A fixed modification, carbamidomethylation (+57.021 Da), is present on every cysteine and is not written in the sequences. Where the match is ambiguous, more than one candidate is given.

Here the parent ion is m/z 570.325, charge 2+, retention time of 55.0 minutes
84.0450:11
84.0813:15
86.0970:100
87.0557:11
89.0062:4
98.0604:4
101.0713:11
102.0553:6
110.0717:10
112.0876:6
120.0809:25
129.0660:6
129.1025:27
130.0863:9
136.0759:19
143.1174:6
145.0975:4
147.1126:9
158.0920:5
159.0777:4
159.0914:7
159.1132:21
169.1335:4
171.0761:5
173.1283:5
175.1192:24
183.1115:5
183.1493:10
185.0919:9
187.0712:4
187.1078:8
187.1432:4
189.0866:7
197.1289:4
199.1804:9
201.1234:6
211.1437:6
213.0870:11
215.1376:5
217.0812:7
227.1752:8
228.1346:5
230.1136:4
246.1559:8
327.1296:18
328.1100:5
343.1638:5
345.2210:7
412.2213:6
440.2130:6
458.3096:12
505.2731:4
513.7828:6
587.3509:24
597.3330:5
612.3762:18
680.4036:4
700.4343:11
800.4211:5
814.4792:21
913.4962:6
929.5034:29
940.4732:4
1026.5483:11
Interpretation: LPDNIELVAR, probability 99%
Molecular formula: C50H86N14O16; Calculated monoisotopic mass: 1138.6346 Da; Bond coverage: 9 of 9; Precursor neutral mass: 1138.635 Da
Explained peaks: {"y1": 175.1192, "y2": 246.1559, "y3": 345.2210, "y4": 458.3096, "y5": 587.3509, "y6": 700.4343, "y7": 814.4792, "y8": 929.5034, "y9": 1026.5483, "y9^2+": 513.7828, "b2": 211.1437, "b4": 440.2130, "y1-NH3": 158.0920, "y9-NH3^2+": 505.2731, "a2": 183.1493, "a4": 412.2213, "int(PD-CO)": 185.0919, "int(PD)": 213.0870, "int(NI)": 228.1346, "int(PDN)": 327.1296, "int(DNI)": 343.1638, "imm(E-H2O)": 84.0450, "imm(L/I)": 86.0970, "imm(N)": 87.0557, "imm(E)": 102.0553, "imm(R-NH3)": 112.0876}

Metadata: The sample was digested using trypsin. Peptides were fragmented with HCD and the spectra were recorded on Q Exactive.